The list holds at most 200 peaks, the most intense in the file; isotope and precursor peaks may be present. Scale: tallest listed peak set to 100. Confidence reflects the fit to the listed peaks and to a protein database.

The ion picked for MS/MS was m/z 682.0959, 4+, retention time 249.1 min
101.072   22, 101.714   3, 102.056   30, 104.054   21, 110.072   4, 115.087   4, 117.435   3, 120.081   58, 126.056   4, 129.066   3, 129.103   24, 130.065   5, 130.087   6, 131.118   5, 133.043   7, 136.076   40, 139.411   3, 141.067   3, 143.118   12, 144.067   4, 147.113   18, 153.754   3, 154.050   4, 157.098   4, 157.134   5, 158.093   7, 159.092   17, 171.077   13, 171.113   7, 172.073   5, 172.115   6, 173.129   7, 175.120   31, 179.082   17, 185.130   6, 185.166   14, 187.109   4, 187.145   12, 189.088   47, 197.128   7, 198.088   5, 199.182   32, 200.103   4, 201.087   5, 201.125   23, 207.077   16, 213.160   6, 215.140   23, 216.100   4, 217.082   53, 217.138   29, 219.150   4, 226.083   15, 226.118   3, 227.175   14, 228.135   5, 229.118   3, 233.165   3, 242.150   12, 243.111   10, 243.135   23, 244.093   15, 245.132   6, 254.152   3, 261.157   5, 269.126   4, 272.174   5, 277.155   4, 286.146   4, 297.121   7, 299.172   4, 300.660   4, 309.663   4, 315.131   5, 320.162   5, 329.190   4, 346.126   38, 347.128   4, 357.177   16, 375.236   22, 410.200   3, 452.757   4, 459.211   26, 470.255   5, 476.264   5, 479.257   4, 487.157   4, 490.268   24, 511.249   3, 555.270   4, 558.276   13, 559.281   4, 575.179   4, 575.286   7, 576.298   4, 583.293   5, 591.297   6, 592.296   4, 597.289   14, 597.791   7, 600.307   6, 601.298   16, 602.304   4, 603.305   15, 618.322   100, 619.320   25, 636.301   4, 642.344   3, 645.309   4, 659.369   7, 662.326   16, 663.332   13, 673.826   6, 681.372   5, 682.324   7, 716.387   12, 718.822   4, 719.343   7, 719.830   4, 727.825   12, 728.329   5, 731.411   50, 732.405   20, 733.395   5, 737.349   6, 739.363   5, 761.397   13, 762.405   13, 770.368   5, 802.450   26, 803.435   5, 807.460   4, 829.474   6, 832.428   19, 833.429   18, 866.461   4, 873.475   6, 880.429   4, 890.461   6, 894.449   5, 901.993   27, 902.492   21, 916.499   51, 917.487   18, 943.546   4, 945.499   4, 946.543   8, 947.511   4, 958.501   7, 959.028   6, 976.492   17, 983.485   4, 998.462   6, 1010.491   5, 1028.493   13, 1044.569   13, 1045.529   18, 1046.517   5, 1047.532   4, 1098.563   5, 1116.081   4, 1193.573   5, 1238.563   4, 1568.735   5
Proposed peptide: SEELVAEAHNLC[Carbamidomethyl]TLLENAIQDTVR - near certain
Theoretical neutral mass: 2724.3389 Da; Intensity explained: 39%; Protein: Inhibitor of nuclear factor kappa-B kinase subunit beta (IKBKB, O14920); Organism: Homo sapiens; Precursor neutral mass: 2724.354 Da; Residues the ladder does not order: S1-E2, A6-L11, C12-T13, T22-V23
Assignments:
618.322: y5
217.082: b2
916.499: y8
731.411: y6
189.088: a2
346.126: b3
175.120: y1
102.056: imm(E)
802.450: y7
459.211: b4
619.320: y5 isotope
490.268: y4
101.072: imm(Q)
375.236: y3
1045.529: y9
357.177: internal LEN
601.298: y5-NH3
597.289: b11++
558.276: b5
1028.493: y9-NH3
727.825: b13++
597.791: b11++ isotope
297.121: internal ENA-H2O
158.093: y1-NH3
133.043: imm(C(cam))
600.307: y5-H2O
315.131: internal ENA
1193.573: b11
728.329: b13++ isotope
718.822: b13-H2O++
559.281: b5 isotope
110.072: imm(H)
347.128: b3 isotope
299.172: internal NAI
300.660: y5-H2O++
602.304: y5-NH3 isotope
309.663: y5++
Probable second peptide in the scan: GNAALAELDQLLAVADFGPR, charge 3, m/z 681.04; its peaks: b2 172.073, b3 243.111, y2 272.174, y4 476.264, y6 662.326, y7 761.397, y8 832.428, b10 983.485

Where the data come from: The sample was taken from Homo sapiens. Experimental condition: material: cell line; strain: TYKNU. Digest: trypsin. MS2 fragmentation method: HCD.